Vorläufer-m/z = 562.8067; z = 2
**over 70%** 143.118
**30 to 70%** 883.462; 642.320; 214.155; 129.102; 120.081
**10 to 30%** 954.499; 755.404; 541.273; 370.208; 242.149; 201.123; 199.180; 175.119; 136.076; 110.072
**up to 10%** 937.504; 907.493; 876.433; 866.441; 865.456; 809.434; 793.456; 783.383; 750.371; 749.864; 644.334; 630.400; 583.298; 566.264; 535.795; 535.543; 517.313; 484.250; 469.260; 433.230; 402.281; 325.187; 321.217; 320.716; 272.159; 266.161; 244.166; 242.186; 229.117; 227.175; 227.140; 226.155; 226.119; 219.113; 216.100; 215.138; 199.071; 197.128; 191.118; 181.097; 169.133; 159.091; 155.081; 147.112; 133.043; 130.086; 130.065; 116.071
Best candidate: (+57.02)-IAQITGPPDR 80%
Measured neutral mass: 1123.599 Da
Fragment annotation:
175.119 → y(1)
484.250 → y(4)
541.273 → y(5)
642.320 → y(6)
755.404 → y(7)
883.462 → y(8)
954.499 → y(9)
242.149 → b(2)
370.208 → b(3)
865.456 → y(8)-H2O
866.441 → y(8)-NH3
433.230 → y(8)-H2O²⁺
143.118 → a(1)
214.155 → a(2)
155.081 → int GP
197.128 → int IT-H2O
215.138 → int IT
272.159 → int ITG

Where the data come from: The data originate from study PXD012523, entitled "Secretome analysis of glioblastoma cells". The origin of the sample is Homo sapiens. Sample conditions: strain: LN308 glioblastoma cell line; material: conditioned medium (secretome); medium: serum-free DMEM; extract: ethanol-precipitated proteins, tryptic digest. The protease here was trypsin. Mass spectrometer Q Exactive, fragmentation HCD.